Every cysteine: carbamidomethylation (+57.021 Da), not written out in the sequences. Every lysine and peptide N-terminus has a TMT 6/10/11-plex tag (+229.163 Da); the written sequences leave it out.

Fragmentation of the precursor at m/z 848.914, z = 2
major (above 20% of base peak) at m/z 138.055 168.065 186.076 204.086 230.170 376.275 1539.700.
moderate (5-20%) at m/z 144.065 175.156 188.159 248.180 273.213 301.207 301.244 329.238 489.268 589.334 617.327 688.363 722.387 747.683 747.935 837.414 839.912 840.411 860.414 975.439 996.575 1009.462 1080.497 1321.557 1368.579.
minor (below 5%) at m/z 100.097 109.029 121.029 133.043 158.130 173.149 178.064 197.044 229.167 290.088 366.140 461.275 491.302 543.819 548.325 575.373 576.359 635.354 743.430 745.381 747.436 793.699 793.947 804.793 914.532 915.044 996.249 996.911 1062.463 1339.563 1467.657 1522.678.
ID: VCQAGDDSSGDK (confidence 0.99)
Modifications: only the fixed ones
Chemical formula: C62[13C]8H115N17[15N]2O27S
Theoretical neutral mass: 1695.8140 Da
Explained intensity: 46%
Protein: Polymeric immunoglobulin receptor (PIGR, A0A9L0T780)
Position in protein: 320-331
Peptide ends: one end was not made by the enzyme
Labelled peaks: imm(C(cam)) (133.043), cleaved tag (230.170), a1 (301.244), b1 (329.238), y1 (376.275), a2 (461.275), b2 (489.268), y2 (491.302), y3 (548.325), a3 (589.334), b3 (617.327), y4 (635.354), b4 (688.363), y5 (722.387), b5 (745.381), y6 (837.414), p-H2O++ (839.912), p-H2O++ isotope (840.411), b6 (860.414), b7 (975.439), y8 (1009.462), b8 (1062.463), y9 (1080.497), b11 (1321.557), y11 (1368.579)

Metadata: The sample comes from Equus caballus. Sample details: material: saliva; mixed conditions: acute abdominal disease and healthy horses with pooled internal standard. Peptides were generated by digestion with trypsin. Source instrument: Q Exactive Plus.